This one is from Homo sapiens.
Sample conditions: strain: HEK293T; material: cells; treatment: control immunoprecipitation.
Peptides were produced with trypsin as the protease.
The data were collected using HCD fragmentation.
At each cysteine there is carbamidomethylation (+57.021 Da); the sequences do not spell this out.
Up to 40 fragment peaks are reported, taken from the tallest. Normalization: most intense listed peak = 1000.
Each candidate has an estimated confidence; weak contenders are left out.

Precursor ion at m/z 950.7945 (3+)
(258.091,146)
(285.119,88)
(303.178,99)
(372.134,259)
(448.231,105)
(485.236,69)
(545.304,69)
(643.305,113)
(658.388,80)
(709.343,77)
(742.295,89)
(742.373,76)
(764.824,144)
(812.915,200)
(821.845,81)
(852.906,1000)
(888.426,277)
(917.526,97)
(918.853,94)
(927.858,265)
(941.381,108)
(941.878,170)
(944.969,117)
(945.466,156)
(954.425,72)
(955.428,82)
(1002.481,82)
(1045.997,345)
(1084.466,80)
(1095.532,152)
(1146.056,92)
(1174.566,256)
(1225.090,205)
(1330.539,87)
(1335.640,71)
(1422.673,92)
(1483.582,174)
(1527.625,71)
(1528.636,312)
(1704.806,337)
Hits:
* VSGSATGTVSDLAPGQSGMDDMKLLEQR	very high, 99%
Modifications: none | Elemental formula: C116H196N34O45S2 | Error: +2.9 ppm | Bond coverage: 15 of 27 | Protein match: Pre-mRNA-splicing factor SYF1 (XAB2, Q9HCS7) | Species: Homo sapiens | Neutral mass: 2849.362 Da
Labelled peaks: {"y2+": 303.178, "y4+": 545.304, "y5+": 658.388, "y7+": 917.526, "y11+": 1335.640, "y12+": 1422.673, "y15+": 1704.806, "y15++": 852.906, "y16++": 888.426, "y17++": 944.969, "y18++": 1002.481, "y19++": 1045.997, "y20++": 1095.532, "y21++": 1146.056, "y22++": 1174.566, "y23++": 1225.090, "b6-H2O+": 485.236, "b8-H2O+": 643.305, "b9-H2O+": 742.373, "y17++ 13C": 945.466}